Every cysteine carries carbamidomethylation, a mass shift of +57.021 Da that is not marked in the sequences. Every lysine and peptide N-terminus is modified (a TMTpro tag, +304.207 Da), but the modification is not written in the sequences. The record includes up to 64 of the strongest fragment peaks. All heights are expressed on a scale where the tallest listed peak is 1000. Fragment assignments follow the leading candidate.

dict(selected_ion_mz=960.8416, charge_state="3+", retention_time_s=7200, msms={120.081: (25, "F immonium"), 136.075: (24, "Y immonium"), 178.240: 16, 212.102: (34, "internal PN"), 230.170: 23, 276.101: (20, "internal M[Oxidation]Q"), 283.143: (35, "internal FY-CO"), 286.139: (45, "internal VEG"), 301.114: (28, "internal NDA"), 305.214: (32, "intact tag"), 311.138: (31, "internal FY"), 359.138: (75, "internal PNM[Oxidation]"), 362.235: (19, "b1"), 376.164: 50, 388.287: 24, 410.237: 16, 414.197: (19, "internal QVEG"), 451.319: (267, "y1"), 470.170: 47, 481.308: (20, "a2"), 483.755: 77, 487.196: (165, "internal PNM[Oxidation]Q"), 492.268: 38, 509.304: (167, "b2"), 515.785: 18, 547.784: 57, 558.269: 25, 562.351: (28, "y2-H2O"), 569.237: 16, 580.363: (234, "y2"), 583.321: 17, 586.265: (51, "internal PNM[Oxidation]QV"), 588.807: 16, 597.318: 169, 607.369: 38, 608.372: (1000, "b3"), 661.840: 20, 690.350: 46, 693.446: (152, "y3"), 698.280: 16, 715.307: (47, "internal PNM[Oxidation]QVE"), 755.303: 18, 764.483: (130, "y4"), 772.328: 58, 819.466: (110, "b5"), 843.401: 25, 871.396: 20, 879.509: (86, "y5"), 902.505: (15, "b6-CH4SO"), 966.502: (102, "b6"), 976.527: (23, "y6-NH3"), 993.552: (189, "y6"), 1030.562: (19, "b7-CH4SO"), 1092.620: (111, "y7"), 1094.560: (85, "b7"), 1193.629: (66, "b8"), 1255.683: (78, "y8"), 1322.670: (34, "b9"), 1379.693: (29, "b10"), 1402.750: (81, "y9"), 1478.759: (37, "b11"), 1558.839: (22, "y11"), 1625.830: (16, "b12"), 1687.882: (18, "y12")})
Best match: GFVPNM[Oxidation]QVEGVFYVNDALEK [almost certain, 99%]
Modified residues: oxidation on M6
Calculated mass: 2879.5025 Da
Precursor error: +0.2 ppm
Backbone bonds with an ion: 18 of 19
Source protein: RNA-splicing ligase RtcB homolog (RTCB, Q9Y3I0)
Location: 25-44
Species: Homo sapiens
Neutral mass: 2879.503 Da
Order taken from the database: P4-N5

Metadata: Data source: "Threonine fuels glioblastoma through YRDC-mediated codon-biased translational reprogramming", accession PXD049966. The sample was obtained from Homo sapiens. Sample conditions: strain: GSC456; material: glioblastoma stem cells; health: glioblastoma; fraction: 04. The peptides come from proteins digested with trypsin. Mass spectrometer: Orbitrap Fusion Lumos. Fragmentation method: HCD.